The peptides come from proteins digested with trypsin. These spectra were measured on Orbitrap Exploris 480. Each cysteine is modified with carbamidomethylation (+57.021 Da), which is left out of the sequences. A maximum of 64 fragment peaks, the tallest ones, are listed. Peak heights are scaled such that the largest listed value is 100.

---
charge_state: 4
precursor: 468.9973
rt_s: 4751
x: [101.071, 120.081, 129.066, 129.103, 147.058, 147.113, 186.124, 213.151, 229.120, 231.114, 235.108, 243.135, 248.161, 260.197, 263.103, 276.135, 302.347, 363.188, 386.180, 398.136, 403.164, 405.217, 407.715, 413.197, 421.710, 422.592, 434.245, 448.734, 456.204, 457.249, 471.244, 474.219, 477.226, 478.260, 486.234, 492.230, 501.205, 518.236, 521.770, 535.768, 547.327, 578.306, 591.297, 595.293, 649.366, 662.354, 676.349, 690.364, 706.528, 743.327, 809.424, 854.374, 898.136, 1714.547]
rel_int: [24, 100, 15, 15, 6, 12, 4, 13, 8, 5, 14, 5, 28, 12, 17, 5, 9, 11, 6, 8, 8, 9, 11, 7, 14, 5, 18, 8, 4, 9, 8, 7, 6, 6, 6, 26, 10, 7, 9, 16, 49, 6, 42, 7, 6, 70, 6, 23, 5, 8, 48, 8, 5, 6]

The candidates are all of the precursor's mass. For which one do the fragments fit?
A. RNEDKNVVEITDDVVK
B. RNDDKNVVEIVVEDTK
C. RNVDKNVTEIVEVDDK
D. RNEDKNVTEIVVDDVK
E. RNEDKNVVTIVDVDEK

Option B. Counting the matched b and y ions gives 3 for A, 11 for B, 2 for C, 1 for D and 2 for E.

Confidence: 99%
Assignments:
| m/z | ion |
|---|---|
| 129.103 | y_1-18 |
| 147.113 | y_1 |
| 248.161 | y_2 |
| 363.188 | y_3 |
| 386.180 | b_3 |
| 413.197 | b_7-17^2+ |
| 421.710 | b_7^2+ |
| 471.244 | b_8^2+ |
| 474.219 | y_4-18 |
| 492.230 | y_4 |
| 501.205 | b_4 |
| 535.768 | b_9^2+ |
| 591.297 | y_5 |
| 690.364 | y_6 |